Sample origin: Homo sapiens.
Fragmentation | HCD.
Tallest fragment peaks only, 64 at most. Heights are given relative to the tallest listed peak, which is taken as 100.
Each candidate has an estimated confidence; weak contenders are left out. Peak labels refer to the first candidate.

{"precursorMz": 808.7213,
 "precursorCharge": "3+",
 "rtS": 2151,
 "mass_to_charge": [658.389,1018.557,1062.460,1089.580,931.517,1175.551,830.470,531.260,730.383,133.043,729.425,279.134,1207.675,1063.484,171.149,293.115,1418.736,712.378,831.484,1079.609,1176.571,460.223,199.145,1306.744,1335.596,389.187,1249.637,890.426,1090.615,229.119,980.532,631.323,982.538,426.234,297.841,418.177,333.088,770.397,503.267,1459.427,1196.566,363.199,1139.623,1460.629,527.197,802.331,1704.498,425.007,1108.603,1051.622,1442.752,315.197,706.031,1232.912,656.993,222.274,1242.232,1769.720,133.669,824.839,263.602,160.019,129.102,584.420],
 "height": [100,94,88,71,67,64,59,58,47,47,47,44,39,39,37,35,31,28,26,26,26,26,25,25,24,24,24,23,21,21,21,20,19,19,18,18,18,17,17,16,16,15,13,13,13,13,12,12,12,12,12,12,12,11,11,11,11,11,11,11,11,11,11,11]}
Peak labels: immonium C(cam) 133.043, internal VV-CO 171.149, internal VV 199.145, internal DL 229.119, internal C[Carbamidomethyl]GD 333.088, y3 363.199, b7 631.323, y6 658.389, b8-H2O 712.378, y7 729.425, b8 730.383, y8 830.470, b9 890.426, y9 931.517, y10 1018.557, b11 1062.460, y11 1089.580, b12 1175.551, y12 1249.637, b13 1335.596
Best match: SSSRGGVVC[Carbamidomethyl]GDLC[Carbamidomethyl]ASTTAPVVSTR
Estimated confidence: almost certain
Mods: carbamidomethylation on C9 and carbamidomethylation on C13 | Matched intensity: 52% | Cleavages seen: 12 of 23 | Protein: Keratin, type II cuticular Hb6 (KRT86, O43790) | Observed mass: 2423.142 Da | Residues the ladder does not order: S1-V7, G10-D11, P19-V21, S22-R24